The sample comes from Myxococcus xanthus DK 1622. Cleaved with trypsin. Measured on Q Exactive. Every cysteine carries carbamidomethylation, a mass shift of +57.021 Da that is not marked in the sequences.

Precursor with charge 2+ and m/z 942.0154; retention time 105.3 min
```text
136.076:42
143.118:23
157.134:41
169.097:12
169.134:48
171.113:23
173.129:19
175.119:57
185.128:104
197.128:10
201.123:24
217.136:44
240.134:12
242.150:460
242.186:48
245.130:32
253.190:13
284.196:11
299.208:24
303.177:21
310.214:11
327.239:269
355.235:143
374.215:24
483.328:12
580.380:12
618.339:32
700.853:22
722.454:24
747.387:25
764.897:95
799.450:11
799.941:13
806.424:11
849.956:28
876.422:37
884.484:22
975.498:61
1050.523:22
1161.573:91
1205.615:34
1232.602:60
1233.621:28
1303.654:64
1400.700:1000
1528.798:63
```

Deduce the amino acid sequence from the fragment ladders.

The precursor ion at m/z 942.0154 carries charge 2+, so its neutral mass is 1882.016 Da.

y fragments, read from the C-terminus, starting with one water and one proton (19.018):
y1 175.119: +156.101 = R
y 303.177: +128.058 = perhaps Q, or A + G (order unknown)
y 374.215: +71.038 = A
y 618.339: +244.124 = perhaps F + P, or L/I + M (order unknown)
y 747.387: +129.048 = E
y 876.422: +129.035 = E
y 975.498: +99.076 = V
y 1161.573: +186.075 = W
y 1232.602: +71.029 = A
y 1303.654: +71.052 = A
y 1400.700: +97.046 = P
y 1528.798: +128.098 = K
Last y -> MH+ (whole peptide): 354.23 = a stretch of undetermined residues

b ladder as read from the N-terminus, with a proton (1.007) as the base:
b2 185.128: +184.121 = perhaps A + L/I (order unknown)
b3 242.150: +57.022 = G
b4 355.235: +113.085 = L/I
b5 483.328: +128.093 = K
b6 580.380: +97.052 = P
b8 722.454: +142.074 = possibly A + A

Reading, N- to C-terminus: [184.121]GLKPAAWVEE[244.124]A[128.058]R (unresolved stretches are given as masses). L is written for L/I.

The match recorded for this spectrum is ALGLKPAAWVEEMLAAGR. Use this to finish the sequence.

184.121 Da is AL, whose residues add up to 184.121.
244.124 Da is ML, whose residues add up to 244.125.
128.058 Da is AG, whose residues add up to 128.059.
Calculated mass 1882.013 Da; observed 1882.016 Da.

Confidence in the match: 99%
Peak labels: 1400.70 -> y13, 242.15 -> b3, 327.24 -> a4, 355.24 -> b4, 185.13 -> b2, 764.90 -> y14++, 1161.57 -> y10, 1303.65 -> y12, 1528.80 -> y14, 975.50 -> y9, 1232.60 -> y11, 175.12 -> y1, 242.19 -> int LK, 217.14 -> int ML-CO, 157.13 -> a2, 876.42 -> y8, 618.34 -> y6, 245.13 -> int ML, 849.96 -> y16++, 747.39 -> y7, 722.45 -> b8, 299.21 -> int GLK, 374.22 -> y4, 143.12 -> int LG-CO, 171.11 -> int LG, 700.85 -> y13++, 303.18 -> y3, 169.10 -> int PA, 580.38 -> b6, 240.13 -> int PAA, 483.33 -> b5, 284.20 -> int LGL